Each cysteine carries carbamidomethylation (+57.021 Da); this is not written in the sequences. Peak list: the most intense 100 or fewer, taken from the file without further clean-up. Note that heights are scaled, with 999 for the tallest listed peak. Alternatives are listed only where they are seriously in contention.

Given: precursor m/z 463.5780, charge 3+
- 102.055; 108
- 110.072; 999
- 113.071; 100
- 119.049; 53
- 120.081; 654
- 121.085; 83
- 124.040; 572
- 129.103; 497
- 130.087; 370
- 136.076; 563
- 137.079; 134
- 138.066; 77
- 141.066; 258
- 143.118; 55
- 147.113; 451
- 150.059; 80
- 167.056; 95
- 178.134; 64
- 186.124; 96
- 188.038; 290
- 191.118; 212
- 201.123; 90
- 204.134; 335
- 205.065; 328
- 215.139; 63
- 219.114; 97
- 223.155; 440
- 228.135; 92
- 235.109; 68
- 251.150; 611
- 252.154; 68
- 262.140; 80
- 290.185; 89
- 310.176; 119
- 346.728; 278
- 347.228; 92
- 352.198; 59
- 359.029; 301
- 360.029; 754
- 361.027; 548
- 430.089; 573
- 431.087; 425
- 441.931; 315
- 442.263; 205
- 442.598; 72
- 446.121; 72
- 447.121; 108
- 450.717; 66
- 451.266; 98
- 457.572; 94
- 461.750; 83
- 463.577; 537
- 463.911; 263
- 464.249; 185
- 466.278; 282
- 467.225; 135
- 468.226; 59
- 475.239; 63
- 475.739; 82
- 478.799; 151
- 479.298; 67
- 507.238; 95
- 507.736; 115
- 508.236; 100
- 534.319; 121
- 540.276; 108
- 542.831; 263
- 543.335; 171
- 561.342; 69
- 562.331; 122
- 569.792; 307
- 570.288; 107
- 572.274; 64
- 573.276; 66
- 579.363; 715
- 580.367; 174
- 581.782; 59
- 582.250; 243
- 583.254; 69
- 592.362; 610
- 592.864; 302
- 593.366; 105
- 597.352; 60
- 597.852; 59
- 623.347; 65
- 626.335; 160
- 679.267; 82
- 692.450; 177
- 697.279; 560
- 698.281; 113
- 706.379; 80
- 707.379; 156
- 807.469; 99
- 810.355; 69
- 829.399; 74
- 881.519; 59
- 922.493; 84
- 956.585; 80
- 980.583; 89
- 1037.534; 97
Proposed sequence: HLTDDDLLRYK
Probability correct: 0.99
Modified residues: none
Elemental formula: C61H97N17O20
Precursor mass error: +1.9 ppm
Cleavages seen: 10 of 10
Protein: 1,4-alpha-glucan-branching enzyme (GBE1, Q04446)
Neutral mass: 1387.712 Da
Interpreted peaks: H immonium = 110.072 | y1-H2O = 129.103 | y1-NH3 = 130.087 | Y immonium = 136.076 | Y immonium M+1 = 137.079 | y1 = 147.113 | LT internal = 215.139 | a2 = 223.155 | b2 = 251.150 | b2 M+1 = 252.154 | y4²⁺ = 290.185 | y2 = 310.176 | y5²⁺ = 346.728 | y5²⁺ M+1 = 347.228 | b3 = 352.198 | precursor-H2O³⁺ = 457.572 | y7²⁺ = 461.750 | precursor³⁺ = 463.577 | precursor³⁺ M+1 = 463.911 | precursor³⁺ M+2 = 464.249 | y3 = 466.278 | b4 = 467.225 | b4 M+1 = 468.226 | b9²⁺ = 540.276 | y4-NH3 = 562.331 | y9²⁺ = 569.792 | y9²⁺ M+1 = 570.288 | y4 = 579.363 | y4 M+1 = 580.367 | b5 = 582.250 | b5 M+1 = 583.254 | y10²⁺ = 626.335 | b6-H2O = 679.267 | y5 = 692.450 | b6 = 697.279 | b6 M+1 = 698.281 | y6 = 807.469 | b7 = 810.355 | y7 = 922.493 | y8 = 1037.534

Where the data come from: The origin of the sample is Homo sapiens. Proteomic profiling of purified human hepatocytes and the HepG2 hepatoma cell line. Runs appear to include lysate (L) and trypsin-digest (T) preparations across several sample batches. Conditions of this sample: method: Q Exactive, LC-MS/MS. Ion dissociation was performed by HCD.